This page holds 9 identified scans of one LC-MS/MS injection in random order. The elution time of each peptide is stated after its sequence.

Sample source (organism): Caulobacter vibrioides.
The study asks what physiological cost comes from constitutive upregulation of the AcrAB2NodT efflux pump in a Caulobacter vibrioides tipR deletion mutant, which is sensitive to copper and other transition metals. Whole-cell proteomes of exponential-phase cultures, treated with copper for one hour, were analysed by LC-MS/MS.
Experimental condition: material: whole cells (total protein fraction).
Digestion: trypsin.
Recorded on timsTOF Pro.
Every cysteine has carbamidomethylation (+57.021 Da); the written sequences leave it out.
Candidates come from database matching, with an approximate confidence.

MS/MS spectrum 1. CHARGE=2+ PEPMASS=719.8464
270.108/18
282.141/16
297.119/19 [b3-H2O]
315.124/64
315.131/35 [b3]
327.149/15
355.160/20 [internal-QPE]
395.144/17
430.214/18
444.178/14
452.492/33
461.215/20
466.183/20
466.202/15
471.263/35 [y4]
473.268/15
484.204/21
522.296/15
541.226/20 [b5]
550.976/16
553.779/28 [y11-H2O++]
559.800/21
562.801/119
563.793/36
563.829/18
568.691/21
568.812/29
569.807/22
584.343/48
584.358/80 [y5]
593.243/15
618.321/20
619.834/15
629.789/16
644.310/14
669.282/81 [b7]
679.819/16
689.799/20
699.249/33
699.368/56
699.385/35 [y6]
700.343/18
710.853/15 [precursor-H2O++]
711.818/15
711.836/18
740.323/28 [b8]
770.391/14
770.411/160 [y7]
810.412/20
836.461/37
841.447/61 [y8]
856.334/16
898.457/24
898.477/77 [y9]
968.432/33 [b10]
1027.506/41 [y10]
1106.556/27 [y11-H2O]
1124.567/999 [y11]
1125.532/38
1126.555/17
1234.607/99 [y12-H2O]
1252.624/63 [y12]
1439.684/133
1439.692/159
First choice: DAQPEGAADLRPAQ, firm
Retention time: 12.2 min

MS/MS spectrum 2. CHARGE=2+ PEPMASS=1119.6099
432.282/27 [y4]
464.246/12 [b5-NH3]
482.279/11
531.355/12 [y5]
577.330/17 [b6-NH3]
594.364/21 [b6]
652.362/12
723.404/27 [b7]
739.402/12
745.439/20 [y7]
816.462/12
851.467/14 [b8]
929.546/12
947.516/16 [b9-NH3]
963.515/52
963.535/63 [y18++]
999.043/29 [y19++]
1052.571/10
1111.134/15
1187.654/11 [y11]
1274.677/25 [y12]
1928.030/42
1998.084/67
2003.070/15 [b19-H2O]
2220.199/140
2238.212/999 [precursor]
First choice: QIAPALEQLSEELADVVTIAK, firm
Retention time: 32.5 min

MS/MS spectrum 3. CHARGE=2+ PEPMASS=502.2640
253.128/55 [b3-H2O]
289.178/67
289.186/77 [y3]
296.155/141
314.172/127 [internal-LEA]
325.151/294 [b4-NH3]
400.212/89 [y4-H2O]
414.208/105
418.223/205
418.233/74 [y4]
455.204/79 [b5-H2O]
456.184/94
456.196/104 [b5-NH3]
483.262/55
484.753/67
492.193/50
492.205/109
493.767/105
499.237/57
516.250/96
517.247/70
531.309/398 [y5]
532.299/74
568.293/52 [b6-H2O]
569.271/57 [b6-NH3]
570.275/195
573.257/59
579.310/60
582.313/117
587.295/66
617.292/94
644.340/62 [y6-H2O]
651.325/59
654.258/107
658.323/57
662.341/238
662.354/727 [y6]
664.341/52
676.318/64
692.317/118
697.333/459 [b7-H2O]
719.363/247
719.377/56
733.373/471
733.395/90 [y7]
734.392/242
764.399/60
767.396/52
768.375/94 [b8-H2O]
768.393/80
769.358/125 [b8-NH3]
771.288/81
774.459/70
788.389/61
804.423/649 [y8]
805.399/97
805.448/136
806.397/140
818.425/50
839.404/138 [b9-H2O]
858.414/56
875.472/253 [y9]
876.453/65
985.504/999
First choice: QAAAMLEAAK, firm
Retention time: 11.6 min

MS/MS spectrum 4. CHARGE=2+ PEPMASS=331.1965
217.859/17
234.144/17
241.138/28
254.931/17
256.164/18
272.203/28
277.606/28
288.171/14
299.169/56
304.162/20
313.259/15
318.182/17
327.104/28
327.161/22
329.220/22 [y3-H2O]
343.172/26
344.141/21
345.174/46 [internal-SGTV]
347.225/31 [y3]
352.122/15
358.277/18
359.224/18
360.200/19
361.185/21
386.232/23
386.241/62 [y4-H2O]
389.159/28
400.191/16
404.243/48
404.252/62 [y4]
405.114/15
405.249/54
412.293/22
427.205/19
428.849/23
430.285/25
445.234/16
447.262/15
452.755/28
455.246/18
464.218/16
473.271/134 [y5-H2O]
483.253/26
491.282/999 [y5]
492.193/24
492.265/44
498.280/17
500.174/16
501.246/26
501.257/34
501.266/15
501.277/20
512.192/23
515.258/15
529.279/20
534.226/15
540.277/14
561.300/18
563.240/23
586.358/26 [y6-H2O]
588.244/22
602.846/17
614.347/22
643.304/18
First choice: GLSGTVK, good
Retention time: 6.5 min

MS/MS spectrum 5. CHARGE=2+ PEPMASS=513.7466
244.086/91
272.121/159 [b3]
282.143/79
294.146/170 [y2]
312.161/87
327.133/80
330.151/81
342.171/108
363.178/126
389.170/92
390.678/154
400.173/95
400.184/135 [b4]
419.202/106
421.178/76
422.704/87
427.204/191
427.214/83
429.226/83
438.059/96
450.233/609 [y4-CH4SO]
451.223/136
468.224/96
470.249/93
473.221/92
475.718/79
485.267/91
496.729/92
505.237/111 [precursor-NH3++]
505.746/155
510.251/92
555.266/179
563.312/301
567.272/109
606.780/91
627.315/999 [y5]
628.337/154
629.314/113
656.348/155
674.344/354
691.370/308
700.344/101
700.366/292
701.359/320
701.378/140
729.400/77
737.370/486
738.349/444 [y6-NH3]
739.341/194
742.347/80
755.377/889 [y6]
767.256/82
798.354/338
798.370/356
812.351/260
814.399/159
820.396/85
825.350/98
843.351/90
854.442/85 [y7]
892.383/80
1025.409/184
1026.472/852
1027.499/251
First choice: GDVQIGYM(+15.99)K, firm
Retention time: 10.7 min

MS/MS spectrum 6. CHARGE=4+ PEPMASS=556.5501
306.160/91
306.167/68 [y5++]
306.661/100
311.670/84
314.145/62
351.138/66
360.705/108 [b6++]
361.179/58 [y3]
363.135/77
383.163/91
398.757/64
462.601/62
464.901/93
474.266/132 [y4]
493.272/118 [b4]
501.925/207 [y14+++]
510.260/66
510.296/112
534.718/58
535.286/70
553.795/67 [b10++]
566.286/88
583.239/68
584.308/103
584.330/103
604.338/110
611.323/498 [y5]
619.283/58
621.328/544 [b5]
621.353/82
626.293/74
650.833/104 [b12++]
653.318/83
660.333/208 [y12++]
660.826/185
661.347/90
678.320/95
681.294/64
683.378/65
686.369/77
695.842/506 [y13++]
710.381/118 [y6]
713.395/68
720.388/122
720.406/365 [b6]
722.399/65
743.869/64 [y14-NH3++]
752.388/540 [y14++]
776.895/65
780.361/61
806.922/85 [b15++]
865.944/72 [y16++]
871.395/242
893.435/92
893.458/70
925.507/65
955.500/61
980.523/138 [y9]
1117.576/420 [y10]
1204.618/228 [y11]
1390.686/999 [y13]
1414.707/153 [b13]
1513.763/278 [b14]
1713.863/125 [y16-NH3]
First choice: HIELQVIADSHGNVVHLGER, good
Retention time: 18.8 min

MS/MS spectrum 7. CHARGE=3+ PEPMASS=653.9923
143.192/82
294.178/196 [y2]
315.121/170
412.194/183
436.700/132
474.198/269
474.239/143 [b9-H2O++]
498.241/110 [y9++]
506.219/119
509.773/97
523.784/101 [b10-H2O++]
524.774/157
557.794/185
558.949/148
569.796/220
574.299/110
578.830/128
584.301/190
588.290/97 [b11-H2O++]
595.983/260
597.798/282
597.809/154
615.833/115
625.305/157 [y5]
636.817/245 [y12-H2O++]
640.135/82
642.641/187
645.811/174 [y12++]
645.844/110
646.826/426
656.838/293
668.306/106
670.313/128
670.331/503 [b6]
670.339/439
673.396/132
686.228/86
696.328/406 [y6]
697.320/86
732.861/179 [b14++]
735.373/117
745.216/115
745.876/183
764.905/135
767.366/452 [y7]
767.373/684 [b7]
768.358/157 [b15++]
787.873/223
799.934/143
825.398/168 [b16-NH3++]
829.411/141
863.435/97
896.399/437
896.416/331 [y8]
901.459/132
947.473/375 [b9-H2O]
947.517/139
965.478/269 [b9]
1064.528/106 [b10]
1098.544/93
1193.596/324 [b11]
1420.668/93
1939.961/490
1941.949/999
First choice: VMRPGEPPTVEAAEAMFK, firm
Retention time: 23.1 min

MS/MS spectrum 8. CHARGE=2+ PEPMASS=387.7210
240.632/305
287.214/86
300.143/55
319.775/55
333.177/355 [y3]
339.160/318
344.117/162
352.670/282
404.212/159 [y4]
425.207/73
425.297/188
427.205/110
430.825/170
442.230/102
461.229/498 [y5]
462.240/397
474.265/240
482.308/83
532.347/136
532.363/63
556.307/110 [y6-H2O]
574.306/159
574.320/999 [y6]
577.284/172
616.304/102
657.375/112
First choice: SLLGADAK, firm
Retention time: 10.9 min

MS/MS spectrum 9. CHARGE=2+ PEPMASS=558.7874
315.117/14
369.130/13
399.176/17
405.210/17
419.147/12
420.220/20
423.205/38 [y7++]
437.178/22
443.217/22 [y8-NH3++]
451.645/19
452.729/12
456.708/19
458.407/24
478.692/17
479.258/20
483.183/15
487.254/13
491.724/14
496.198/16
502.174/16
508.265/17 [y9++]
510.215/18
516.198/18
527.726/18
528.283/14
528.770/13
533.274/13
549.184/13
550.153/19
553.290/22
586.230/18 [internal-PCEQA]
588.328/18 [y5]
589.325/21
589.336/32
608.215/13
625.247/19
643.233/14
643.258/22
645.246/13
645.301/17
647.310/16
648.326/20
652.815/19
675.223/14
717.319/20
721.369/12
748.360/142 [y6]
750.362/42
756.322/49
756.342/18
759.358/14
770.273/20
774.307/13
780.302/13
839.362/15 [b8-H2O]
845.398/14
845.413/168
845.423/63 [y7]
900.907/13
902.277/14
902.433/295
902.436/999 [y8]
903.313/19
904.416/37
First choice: TIGPCEQALK, firm
Retention time: 12.1 min